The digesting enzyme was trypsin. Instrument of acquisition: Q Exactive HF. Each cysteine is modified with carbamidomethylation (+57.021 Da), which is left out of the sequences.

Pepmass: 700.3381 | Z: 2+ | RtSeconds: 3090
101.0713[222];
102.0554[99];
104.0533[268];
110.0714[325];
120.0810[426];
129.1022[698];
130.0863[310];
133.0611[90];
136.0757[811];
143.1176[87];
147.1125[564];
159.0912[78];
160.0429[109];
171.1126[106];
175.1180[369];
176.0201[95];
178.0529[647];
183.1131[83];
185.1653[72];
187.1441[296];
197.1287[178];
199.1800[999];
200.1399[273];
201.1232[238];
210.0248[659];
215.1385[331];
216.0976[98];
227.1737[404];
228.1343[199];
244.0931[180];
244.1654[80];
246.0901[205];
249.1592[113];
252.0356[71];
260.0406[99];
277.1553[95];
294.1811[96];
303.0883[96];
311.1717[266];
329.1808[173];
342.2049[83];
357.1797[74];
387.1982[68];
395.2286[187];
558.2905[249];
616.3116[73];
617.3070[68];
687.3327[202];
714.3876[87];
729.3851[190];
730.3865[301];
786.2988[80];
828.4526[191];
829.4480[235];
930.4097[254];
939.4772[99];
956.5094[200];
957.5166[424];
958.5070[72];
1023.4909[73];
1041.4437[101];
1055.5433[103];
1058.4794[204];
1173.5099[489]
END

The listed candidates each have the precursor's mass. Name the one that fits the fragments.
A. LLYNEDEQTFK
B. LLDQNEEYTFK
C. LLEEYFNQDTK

B, which is LLDQNEEYTFK.

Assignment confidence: 99%
What each peak is: 199.1800 is a2+; 136.0757 is imm. Y; 129.1022 is y1-H2O+; 147.1125 is y1+; 1173.5099 is y9+; 120.0810 is imm. F; 227.1737 is b2+; 130.0863 is y1-NH3+; 930.4097 is y7+; 558.2905 is y4+; 101.0713 is imm. Q; 1058.4794 is y8+; 687.3327 is y5+; 395.2286 is y3+; 1041.4437 is y8-NH3+; 102.0554 is imm. E; 294.1811 is y2+; 277.1553 is y2-NH3+; 342.2049 is b3+